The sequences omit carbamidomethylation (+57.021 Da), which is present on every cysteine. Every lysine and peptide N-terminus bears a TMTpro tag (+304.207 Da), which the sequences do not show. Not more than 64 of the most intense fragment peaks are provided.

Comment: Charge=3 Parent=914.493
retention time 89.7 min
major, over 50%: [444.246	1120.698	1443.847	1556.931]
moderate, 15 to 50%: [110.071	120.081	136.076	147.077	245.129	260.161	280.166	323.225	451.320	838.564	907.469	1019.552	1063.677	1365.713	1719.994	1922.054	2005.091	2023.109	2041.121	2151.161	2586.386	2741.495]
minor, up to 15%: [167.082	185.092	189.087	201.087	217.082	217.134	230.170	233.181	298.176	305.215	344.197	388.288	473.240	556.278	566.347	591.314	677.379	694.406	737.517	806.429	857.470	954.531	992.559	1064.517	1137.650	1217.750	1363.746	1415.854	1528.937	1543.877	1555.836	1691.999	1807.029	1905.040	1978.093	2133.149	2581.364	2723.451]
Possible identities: {"KTPQGPPEIYSDTQFPSLQ": "confident, 99%"}
PTMs: only the fixed ones | Formula: C112[13C]14H195N25[15N]4O38 | Calculated monoisotopic mass: 2740.4569 Da | Termini: one end was not made by the enzyme
Annotation:
1556.931  b_9
1443.847  b_8
444.246  y_4
1120.698  b_5
1719.994  b_10
1922.054  b_12
1063.677  b_4
838.564  b_2
147.077  y_1
120.081  immonium F
2005.091  b_13-H2O
260.161  y_2
2151.161  b_14
136.076  immonium Y
2023.109  b_13
280.166  internal PSL-H2O
245.129  internal FP
167.082  internal PS-H2O
305.215  tag ion
1807.029  b_11
737.517  b_1
1528.937  a_9
298.176  internal PSL
591.314  y_5
185.092  internal PS
217.134  internal FP-CO
2133.149  b_14-H2O
1905.040  b_12-NH3
217.082  internal DT
1415.854  a_8
1217.750  b_6
1691.999  a_10
189.087  internal DT-CO

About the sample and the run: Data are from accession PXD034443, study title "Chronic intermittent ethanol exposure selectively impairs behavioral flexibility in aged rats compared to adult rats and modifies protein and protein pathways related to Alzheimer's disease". The material is from Rattus norvegicus. The sample: material: hippocampus; time: young adult (8 weeks old at start); tmt mix: ethanol gavage and water gavage rats; fraction: 4. The proteins were cleaved with trypsin. Source instrument: Q Exactive HF.